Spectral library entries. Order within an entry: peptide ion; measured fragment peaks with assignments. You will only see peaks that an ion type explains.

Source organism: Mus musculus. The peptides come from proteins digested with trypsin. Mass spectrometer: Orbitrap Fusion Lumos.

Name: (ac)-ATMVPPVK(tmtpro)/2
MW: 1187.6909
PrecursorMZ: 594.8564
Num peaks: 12
104.053 85 Imm-M
197.093 33 b2-H2O
215.104 61 b2
305.218 15 intact tag
318.154 17 a3
328.133 30 b3-H2O
346.144 24 b3
372.753 25 y4(2+)
451.323 66 y1
550.387 25 y2
647.445 81 y3
744.497 100 y4
Certainty: secure, 99%

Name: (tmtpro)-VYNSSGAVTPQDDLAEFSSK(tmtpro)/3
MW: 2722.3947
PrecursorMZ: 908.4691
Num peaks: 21
101.071 23 Imm-Q
120.081 32 Imm-F
136.076 17 Imm-Y
305.216 36 intact tag
341.147 38 int(PQD)
376.293 10 a1
404.283 47 b1
451.321 85 y1
456.174 100 int(PQDD)
538.353 67 y2
567.348 38 b2
569.259 16 int(PQDDL)
625.387 93 y3
640.296 13 int(PQDDLA)
772.456 69 y4
883.477 11 y5-H2O
901.496 36 y5
972.539 37 y6
1085.624 11 y7
1166.599 28 b9-NH3
1540.797 11 y11
Certainty: probable, 90%